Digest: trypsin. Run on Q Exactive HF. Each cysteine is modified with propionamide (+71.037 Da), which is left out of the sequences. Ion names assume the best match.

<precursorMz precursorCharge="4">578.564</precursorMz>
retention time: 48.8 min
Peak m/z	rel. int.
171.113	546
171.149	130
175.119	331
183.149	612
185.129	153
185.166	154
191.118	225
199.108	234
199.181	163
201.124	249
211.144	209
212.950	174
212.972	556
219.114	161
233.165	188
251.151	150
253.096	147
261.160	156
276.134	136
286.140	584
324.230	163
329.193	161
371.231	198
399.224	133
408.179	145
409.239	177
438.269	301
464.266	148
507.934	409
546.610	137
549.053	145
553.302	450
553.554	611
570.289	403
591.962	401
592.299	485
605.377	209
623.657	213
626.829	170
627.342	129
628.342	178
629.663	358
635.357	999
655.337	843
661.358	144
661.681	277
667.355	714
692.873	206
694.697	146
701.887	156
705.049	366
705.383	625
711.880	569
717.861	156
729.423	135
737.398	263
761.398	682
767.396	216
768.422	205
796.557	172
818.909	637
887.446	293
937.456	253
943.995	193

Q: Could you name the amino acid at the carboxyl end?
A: R, arginine.

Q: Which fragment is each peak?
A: 635.357 [y10 2+] | 655.337 [b11-H2O 2+] | 667.355 [y16 3+] | 761.398 [y12 2+] | 818.909 [y13 2+] | 705.383 [y17 3+ isotope] | 183.149 [internal-PI-CO] | 553.554 [y18 4+ isotope] | 711.880 [b12-H2O 2+] | 171.113 [a2] | 592.299 [y14 3+ isotope] | 553.302 [y18 4+] | 507.934 [y12 3+] | 591.962 [y14 3+] | 705.049 [y17 3+] | 629.663 [y15 3+] | 175.119 [y1] | 887.446 [y14 2+] | 737.398 [y18 3+] | 199.108 [b2] | 211.144 [internal-PI] | 605.377 [y5] | 692.873 [y11 2+] | 943.995 [y15 2+] | 233.165 [internal-FL-CO] | 324.230 [internal-PIL] | 261.160 [internal-FL] | 251.151 [internal-LH] | 253.096 [internal-HD]

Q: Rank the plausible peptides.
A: TPILLHDHDERLHEAVFLR (high, 99%)